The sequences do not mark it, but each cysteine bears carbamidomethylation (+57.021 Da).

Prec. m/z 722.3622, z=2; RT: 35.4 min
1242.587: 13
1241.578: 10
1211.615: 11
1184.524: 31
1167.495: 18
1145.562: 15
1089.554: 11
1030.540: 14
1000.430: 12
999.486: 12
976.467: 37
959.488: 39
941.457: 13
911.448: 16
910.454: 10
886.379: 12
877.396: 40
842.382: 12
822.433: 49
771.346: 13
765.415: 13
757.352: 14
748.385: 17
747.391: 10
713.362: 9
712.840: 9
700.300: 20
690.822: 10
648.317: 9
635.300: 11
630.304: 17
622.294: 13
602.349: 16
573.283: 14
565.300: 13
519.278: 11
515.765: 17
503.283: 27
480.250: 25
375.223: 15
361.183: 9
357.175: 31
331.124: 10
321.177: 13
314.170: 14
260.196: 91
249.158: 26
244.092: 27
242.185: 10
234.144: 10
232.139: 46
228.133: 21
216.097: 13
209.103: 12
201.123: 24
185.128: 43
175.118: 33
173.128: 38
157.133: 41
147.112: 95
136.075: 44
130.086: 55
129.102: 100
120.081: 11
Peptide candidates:
  LANN(deam)AHGYVGADLK | 0.98
Mods: deamidation on N4; Formula: C63H98N18O21; Precursor error: -3.8 ppm; Matched intensity: 65%; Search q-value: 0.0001; From protein: ATPase family gene 2 protein homolog A (Afg2a, Q3UMC0); Position in protein: 552-565; Protein's organism: Mus musculus; Measured neutral mass: 1442.710 Da; Order taken from the database: L1-A2, G10-A11
Interpreted peaks:
- 129.102: y1-H2O
- 147.112: y1
- 260.196: y2
- 130.086: y1-NH3
- 822.433: y8
- 136.075: imm. Y
- 185.128: b2
- 157.133: a2
- 959.488: y9
- 1184.524: b12
- 357.175: internal-GADL
- 503.283: y5
- 244.092: internal-GAD
- 480.250: y9^2+
- 228.133: internal-VGA
- 1167.495: b12-NH3
- 630.304: y12^2+
- 748.385: y7-NH3
- 515.765: y10^2+
- 602.349: y6
- 1145.562: y11
- 375.223: y3
- 1030.540: y10
- 573.283: y11^2+
- 1242.587: y12-NH3
- 622.294: b6
- 765.415: y7
- 941.457: b9
- 209.103: internal-AH
- 842.382: b8
- 242.185: y2-H2O
- 1241.578: y12-H2O
- 747.391: y7-H2O
- 713.362: precursor-H2O^2+

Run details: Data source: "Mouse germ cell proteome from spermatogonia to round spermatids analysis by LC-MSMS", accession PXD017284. Taxonomy: Mus musculus. Experimental condition: material: male germ cells; fraction: fraction 1. The digestion used trypsin. These are HCD spectra acquired on Q Exactive HF.